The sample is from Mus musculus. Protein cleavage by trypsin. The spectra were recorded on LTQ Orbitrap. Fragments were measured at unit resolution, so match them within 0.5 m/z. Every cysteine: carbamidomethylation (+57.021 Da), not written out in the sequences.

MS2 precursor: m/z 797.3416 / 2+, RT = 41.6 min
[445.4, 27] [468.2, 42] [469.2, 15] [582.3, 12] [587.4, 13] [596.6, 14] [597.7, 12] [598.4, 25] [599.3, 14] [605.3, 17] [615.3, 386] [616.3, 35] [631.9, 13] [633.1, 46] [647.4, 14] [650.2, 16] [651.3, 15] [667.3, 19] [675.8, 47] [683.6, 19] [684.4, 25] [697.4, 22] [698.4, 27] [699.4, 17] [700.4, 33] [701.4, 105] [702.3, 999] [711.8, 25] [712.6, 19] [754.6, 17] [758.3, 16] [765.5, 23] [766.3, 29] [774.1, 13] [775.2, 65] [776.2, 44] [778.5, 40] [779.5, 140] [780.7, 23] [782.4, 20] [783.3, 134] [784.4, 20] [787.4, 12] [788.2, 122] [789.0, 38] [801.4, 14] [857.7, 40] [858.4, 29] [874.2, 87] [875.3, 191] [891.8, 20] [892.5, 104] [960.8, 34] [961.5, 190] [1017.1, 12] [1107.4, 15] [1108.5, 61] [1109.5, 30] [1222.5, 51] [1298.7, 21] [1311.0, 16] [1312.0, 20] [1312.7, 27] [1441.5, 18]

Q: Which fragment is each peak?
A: 445.4 is y3, 702.3 is y5, 961.5 is y7, 1108.5 is y8, 1222.5 is y9, 675.8 is y10++, 633.1 is b5, 892.5 is b7, 1312.7 is b10, 684.4 is y5-H2O, 783.3 is y6-H2O, 468.2 is b4-H2O, 615.3 is b5-H2O, 775.2 is b6-H2O, 874.2 is b7-H2O, 875.3 is b7-NH3, 788.2 is precursor-H2O++, 1109.5 is y8 13C

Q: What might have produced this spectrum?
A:
* ENQNFCVPCYEK(+6.02) (near certain, 99%)

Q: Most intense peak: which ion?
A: The peak at m/z 702.3 comes from y5, that is, the last 5 residues (PCYEK), charge 1+.

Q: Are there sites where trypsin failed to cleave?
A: None present.

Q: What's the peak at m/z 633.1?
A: For m/z 633.1, the assignment is b5: the first 5 residues (ENQNF), charge 1+.

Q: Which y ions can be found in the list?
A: y3, y5, y7, y8, y9 and y10.